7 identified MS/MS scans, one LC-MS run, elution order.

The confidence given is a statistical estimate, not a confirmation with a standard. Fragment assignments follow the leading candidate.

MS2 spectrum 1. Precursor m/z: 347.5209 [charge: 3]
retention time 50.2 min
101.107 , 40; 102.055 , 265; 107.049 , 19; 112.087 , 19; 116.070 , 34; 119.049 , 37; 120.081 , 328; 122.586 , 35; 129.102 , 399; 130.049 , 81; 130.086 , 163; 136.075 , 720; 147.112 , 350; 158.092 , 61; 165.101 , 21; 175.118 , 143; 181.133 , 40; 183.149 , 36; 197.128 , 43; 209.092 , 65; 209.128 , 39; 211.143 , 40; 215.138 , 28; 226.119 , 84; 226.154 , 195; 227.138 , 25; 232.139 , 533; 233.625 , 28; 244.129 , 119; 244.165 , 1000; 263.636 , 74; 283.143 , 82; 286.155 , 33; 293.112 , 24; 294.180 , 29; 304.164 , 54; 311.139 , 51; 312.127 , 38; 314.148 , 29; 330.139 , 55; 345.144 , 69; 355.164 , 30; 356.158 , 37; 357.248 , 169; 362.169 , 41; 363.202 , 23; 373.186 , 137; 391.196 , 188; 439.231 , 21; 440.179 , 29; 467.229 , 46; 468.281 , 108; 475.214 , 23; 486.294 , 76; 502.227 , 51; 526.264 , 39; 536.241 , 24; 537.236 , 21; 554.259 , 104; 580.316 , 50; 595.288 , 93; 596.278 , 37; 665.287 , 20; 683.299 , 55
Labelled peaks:
y2+ 244.165
immonium Y 136.075
y1-H2O+ 129.102
y1+ 147.112
immonium F 120.081
immonium E 102.055
y2-H2O+ 226.154
b3+ 391.196
y3+ 357.248
y1-NH3+ 130.086
b3-H2O+ 373.186
b2+ 244.129
y4-H2O+ 468.281
b4+ 554.259
b2-H2O+ 226.119
int FY-CO 283.143
y4+ 486.294
b5+ 683.299
int FY 311.139
int LP 211.143
immonium K 101.107
a4+ 526.264
int LP-CO 183.149
y2++ 122.586
int FYE 440.179
y2-NH3+ 227.138
int YE 293.112
a3+ 363.202
b4-NH3+ 537.236
int KFY 439.231
b5-H2O+ 665.287
Sequence: DKFYELPK as its M+1 isotope (0.99)

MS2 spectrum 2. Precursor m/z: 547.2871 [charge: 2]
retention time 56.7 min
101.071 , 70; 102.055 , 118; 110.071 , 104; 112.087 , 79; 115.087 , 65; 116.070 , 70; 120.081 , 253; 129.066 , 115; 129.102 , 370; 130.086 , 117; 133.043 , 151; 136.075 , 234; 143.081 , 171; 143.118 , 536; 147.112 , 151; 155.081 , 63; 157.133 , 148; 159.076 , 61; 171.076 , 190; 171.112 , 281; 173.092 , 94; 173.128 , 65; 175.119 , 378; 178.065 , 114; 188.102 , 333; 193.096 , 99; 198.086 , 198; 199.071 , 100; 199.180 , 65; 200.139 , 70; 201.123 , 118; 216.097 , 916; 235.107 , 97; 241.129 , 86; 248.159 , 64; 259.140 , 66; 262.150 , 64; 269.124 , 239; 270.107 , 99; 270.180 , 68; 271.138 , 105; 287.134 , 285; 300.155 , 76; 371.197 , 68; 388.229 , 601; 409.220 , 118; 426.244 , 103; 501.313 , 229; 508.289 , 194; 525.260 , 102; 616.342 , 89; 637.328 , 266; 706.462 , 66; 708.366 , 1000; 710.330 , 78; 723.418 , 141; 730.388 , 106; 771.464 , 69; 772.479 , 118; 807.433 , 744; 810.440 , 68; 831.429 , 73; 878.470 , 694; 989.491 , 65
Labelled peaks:
y6+ 708.366
b2+ 216.097
y7+ 807.433
y8+ 878.470
int AV-CO 143.118
y1+ 175.119
a2+ 188.102
b3+ 287.134
int AV 171.112
y5+ 637.328
immonium F 120.081
b3-H2O+ 269.124
b2-H2O+ 198.086
y4+ 508.289
y3+ 409.220
immonium E 102.055
b2-NH3+ 199.071
b3-NH3+ 270.107
int FS 235.107
int TA 173.092
immonium R-NH3 112.087
int VAE 300.155
a3+ 259.140
y2+ 262.150
int TA-H2O 155.081
Sequence: NTAVAEVFSR (0.99)

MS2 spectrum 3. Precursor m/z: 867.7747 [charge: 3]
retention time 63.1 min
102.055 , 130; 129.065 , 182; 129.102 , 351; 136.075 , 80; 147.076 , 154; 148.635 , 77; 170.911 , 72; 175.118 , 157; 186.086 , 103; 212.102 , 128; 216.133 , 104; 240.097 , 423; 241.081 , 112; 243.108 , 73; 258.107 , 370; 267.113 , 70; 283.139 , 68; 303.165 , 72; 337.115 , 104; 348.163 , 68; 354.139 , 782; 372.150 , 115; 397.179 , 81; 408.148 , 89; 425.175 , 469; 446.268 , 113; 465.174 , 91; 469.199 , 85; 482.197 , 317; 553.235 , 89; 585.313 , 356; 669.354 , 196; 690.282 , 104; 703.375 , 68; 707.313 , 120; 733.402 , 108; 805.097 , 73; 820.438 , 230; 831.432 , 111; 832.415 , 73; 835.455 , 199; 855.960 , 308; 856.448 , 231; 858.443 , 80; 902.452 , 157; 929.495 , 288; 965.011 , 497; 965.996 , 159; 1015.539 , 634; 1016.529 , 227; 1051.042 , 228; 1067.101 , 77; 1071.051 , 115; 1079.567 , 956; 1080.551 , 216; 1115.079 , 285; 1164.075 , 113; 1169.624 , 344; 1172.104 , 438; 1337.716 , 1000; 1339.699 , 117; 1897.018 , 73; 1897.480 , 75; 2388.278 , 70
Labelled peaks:
y13+ 1337.716
y22++ 1079.567
b3-H2O+ 354.139
y9+ 1015.539
y19++ 965.011
b4-H2O+ 425.175
y24++ 1172.104
b2-H2O+ 240.097
b2+ 258.107
y11++ 585.313
y11+ 1169.624
b5-H2O+ 482.197
y17++ 855.960
y18++ 929.495
y23++ 1115.079
y16++ 820.438
y21++ 1051.042
y13++ 669.354
int AG 129.065
y1+ 175.118
y8+ 902.452
a1+ 102.055
y22-NH3++ 1071.051
b3+ 372.150
y4+ 446.268
b2-NH3+ 241.081
y7+ 831.432
y14++ 733.402
int SK 216.133
int NA 186.086
b6-H2O+ 553.235
int QN 243.108
int SSK 303.165
y6+ 703.375
Sequence: EQNAGATAFASSKPAPGLAQQEGTLR as its M+1 isotope (0.99)

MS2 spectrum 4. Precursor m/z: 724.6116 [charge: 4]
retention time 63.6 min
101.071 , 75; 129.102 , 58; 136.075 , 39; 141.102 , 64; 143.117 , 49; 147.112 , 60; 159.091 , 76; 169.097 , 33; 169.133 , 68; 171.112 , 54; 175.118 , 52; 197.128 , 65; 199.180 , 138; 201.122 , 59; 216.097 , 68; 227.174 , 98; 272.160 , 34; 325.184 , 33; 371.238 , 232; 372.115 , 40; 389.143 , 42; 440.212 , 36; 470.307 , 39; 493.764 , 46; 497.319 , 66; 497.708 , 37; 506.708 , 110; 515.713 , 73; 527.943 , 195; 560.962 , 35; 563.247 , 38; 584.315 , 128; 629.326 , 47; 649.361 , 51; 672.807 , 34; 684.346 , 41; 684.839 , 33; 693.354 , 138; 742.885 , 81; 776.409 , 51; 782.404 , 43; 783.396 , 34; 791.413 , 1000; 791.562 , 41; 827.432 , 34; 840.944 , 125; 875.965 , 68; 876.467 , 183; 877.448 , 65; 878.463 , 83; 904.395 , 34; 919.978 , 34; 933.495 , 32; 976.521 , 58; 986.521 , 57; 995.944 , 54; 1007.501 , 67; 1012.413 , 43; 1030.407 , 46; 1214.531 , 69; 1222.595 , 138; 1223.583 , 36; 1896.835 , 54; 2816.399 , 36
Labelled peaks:
y14++ 791.413
y14+++ 527.943
y16++ 876.467
y12++ 693.354
y15++ 840.944
y13++ 742.885
immonium W 159.091
immonium Q 101.071
b12+ 1214.531
int VP-CO 169.133
int QS 216.097
y4+ 497.319
int VP 197.128
y1+ 147.112
int SL 201.122
y1-H2O+ 129.102
y18++ 976.521
int AV 171.112
int AV-CO 143.117
y11++ 629.326
b10+ 1030.407
y14-H2O++ 782.404
b10-H2O+ 1012.413
b3+ 389.143
y12-H2O++ 684.346
int PVQD 440.212
y15+++ 560.962
int SLA 272.160
y12-NH3++ 684.839
int PVQ 325.184
Sequence: WSDPGNGTQSLAVPVQDSDVESKPRPK as its M+1 isotope (0.90)

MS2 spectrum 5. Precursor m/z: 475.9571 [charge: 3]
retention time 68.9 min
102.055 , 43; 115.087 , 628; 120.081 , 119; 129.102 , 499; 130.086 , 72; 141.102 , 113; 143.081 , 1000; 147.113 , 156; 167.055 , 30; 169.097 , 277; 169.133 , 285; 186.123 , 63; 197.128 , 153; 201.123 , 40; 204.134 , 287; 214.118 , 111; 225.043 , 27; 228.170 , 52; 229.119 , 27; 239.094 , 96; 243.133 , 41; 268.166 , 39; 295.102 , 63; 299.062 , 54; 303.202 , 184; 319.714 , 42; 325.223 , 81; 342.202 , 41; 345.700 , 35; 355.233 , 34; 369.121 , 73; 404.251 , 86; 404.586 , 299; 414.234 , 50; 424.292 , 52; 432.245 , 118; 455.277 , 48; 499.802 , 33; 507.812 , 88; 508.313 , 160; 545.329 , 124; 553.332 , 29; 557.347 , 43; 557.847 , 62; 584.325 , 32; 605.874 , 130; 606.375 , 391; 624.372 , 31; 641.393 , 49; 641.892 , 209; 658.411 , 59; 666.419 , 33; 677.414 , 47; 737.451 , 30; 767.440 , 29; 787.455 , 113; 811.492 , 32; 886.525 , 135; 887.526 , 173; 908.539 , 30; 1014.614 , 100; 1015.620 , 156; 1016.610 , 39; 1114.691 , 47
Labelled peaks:
b2+ 143.081
a2+ 115.087
y1-H2O+ 129.102
y11++ iso1 606.375
y11+++ iso1 404.586
y2+ 204.134
int PV-CO 169.133
int AP 169.097
y12++ iso1 641.892
y3+ 303.202
y8+ iso1 887.526
y9++ iso1 508.313
y9+ iso1 1015.620
y1+ 147.113
int PV 197.128
y8+ 886.525
y11++ 605.874
y5+ 545.329
y4+ 432.245
int AP-CO 141.102
y7+ 787.455
b3+ 214.118
y9+ 1014.614
y9++ 507.812
y11+++ 404.251
int PVK 325.223
y1-NH3+ 130.086
a3+ 186.123
y10++ iso1 557.847
y6+ 658.411
int PVKV 424.292
int VK 228.170
y4-H2O+ 414.234
y12++ 641.393
y10++ 557.347
immonium E 102.055
int VEI 342.202
int EI 243.133
int VE-CO 201.123
int APV 268.166
int PVKVEI 666.419
int PVKVE 553.332
int VE 229.119
Sequence: AAAPVKVEILEVGK as its M+2 isotope (0.99)
Protein: Translation initiation factor IF-2, chloroplastic (AXG93_2189s1110, A0A176WQT9); Organism: Marchantia polymorpha

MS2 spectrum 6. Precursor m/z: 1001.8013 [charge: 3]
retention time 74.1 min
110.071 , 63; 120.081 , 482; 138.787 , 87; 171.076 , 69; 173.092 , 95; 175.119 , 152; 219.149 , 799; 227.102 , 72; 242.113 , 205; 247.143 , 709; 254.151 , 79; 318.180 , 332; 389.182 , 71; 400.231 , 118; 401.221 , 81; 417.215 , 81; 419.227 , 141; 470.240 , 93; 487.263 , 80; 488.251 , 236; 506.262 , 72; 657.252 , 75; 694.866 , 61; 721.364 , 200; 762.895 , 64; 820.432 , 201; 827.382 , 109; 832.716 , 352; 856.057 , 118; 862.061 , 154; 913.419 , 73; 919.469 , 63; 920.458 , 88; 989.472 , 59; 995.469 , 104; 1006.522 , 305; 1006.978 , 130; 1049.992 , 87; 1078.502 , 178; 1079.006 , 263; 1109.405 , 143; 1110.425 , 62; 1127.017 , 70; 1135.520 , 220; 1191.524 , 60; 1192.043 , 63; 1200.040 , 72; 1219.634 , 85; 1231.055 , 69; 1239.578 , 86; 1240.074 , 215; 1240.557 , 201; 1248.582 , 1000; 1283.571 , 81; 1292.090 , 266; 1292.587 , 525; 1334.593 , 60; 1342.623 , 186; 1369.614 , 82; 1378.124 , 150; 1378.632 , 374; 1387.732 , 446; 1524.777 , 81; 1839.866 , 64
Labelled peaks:
y24++ 1248.582
a2+ 219.149
b2+ 247.143
b26-H2O++ 1292.587
immonium F 120.081
y13+ 1387.732
y27++ iso1 1378.632
b3+ 318.180
y9+ 1006.522
y25++ 1292.090
y21++ iso1 1079.006
b5-H2O+ 488.251
y22++ 1135.520
y24-NH3++ 1240.074
y7+ 820.432
y6+ 721.364
y26++ 1342.623
y21++ 1078.502
y1+ 175.119
y27++ 1378.124
b4+ 419.227
y3+ 400.231
parent-NH3+++ 995.469
int AT 173.092
y4-NH3+ 470.240
y17++ 920.458
y20++ 1049.992
y24-H2O++ 1239.578
y11+ 1219.634
y27-NH3++ 1369.614
y25-NH3++ 1283.571
y14+ 1524.777
b4-H2O+ 401.221
y4+ 487.263
b5+ 506.262
int PE 227.102
y23++ 1200.040
y22-NH3++ 1127.017
y14++ 762.895
y17+ 1839.866
immonium H 110.071
y23-NH3++ 1191.524
Sequence: FVATSPENGSGDAEDHPANVSVVSFSPQR as its M+2 isotope (0.99)

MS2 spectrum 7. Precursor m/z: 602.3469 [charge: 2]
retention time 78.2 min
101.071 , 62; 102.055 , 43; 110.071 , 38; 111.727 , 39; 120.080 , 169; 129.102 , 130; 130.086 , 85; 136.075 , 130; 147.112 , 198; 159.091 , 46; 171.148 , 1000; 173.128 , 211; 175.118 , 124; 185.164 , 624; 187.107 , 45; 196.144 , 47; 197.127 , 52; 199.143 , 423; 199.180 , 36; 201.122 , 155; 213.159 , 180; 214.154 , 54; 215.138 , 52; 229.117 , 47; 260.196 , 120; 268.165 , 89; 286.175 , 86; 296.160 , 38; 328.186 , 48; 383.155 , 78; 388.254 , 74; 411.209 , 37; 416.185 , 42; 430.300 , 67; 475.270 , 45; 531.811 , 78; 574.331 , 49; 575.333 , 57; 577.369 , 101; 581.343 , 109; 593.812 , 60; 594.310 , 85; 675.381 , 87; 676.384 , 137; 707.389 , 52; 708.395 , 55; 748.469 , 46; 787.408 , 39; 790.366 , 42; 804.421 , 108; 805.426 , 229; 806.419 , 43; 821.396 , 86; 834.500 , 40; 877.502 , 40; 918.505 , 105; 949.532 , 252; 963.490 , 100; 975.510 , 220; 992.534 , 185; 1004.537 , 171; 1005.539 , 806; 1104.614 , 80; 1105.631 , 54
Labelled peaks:
a2+ 171.148
y8+ iso1 1005.539
b2+ 199.143
y6+ iso1 805.426
y1+ 147.112
y8+ 1004.537
y5+ iso1 676.384
y1-H2O+ 129.102
y2+ 260.196
y6+ 804.421
b3-H2O+ 268.165
y5+ 675.381
b3+ 286.175
y1-NH3+ 130.086
y3+ 388.254
immonium Q 101.071
y4+ iso1 575.333
y4+ 574.331
immonium W 159.091
immonium E 102.055
Sequence: VVSLETWQLK as its M+1 isotope (0.99)

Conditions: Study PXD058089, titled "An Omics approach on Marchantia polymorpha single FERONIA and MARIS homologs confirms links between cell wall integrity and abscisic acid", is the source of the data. In terms of species, the sample is from Marchantia polymorpha. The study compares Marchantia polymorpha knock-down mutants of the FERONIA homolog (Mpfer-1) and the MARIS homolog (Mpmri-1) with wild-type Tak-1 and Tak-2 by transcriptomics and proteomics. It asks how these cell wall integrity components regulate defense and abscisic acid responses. The sample: run type: fraction series; material: thallus with rhizoids; pooled conditions: Tak-1, Tak-2, Mpfer-1, Mpmri-1; extract: strong cation exchange fractionation; fraction: SCX fraction 7. Cleaved with trypsin. Spectra from Q Exactive Plus, fragmentation method HCD.